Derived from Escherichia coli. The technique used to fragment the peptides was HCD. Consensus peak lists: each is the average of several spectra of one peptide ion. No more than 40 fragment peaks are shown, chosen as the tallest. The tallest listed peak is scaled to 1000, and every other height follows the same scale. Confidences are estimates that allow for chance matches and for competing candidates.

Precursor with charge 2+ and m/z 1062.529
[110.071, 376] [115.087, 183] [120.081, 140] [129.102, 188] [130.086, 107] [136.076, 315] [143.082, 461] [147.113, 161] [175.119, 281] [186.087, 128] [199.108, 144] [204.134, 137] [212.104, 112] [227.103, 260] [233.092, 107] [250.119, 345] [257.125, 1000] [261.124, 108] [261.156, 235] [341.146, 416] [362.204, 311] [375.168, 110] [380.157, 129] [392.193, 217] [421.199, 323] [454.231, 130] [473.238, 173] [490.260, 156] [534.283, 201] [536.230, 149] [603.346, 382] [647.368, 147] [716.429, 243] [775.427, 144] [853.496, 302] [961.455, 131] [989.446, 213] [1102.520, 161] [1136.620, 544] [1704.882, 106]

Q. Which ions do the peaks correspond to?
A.
mz,ion
147.113,y1
204.134,y2
261.156,y3
362.204,y4
490.260,y5
603.346,y6
716.429,y7
853.496,y8
1136.620,y10
1704.882,y15
143.082,b2
257.125,b3
129.102,y1-18
130.086,y1-17
473.238,y5-17
115.087,a2
186.087,int. AN
199.108,int. PE-28
227.103,int. PE
261.124,int. YP
341.146,int. PEN
375.168,int. NYP
421.199,int. PWH
454.231,int. PENI
534.283,int. PWHI
536.230,int. DPWH
647.368,int. PWHIL
775.427,int. PWHILQ
110.071,imm(H)
136.076,imm(Y)

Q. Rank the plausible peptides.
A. AANYPENIDPWHILQTGGK
Conf.: 99%

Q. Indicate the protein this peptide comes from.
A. NADPH-dependent aldehyde reductase YqhD (yqhD, Q46856), residues 107 to 125.

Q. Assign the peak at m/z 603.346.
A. The signal at m/z 603.346 corresponds to y6, namely the last 6 residues (LQTGGK), charge 1+.

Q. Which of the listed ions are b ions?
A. b2 and b3.